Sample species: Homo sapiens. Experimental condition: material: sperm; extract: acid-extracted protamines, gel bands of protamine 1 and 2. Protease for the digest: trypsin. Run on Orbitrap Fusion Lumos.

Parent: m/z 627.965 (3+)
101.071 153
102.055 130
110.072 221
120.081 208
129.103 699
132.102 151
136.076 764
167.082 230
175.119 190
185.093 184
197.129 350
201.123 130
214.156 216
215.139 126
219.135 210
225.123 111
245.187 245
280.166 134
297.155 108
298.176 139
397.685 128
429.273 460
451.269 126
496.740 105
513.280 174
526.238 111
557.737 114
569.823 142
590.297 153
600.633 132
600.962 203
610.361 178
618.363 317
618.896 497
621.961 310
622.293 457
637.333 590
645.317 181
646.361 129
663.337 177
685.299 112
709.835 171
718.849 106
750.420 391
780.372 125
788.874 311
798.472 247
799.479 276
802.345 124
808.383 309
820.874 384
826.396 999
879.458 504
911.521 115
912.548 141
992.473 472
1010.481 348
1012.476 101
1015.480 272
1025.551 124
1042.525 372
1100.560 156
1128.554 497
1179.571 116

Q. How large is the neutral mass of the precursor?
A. First m/z − 1.00728, then × 3: 1880.873 Da.

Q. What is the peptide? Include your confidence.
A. QLGM[Oxidation]EQHYELGEYIR
Conf.: 0.99
Not ruled out: none close

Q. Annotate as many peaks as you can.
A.
136.076,Imm-Y
637.333,y5
879.458,y7
622.293,prec-NH3+++
750.420,y6
820.874,y13++
1042.525,y8
788.874,y13-CH4SO++
621.961,prec-H2O+++
110.072,Imm-H
214.156,a2
175.119,y1
645.317,y10-H2O++
709.835,y11-H2O++
101.071,a1
590.297,y9++
102.055,Imm-E
451.269,y3
1179.571,y9
557.737,b9-H2O++
685.299,b6-H2O
225.123,b2-NH3
718.849,y11++

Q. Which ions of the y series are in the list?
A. y1, y3, y5, y6, y7, y8, y9, y11 and y13.

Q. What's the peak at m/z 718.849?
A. The ion at m/z 718.849 is y11++, corresponding to the last 11 residues (EQHYELGEYIR), charge 2+.

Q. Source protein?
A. Prostatic acid phosphatase (ACP3, P15309), residues 72 to 86.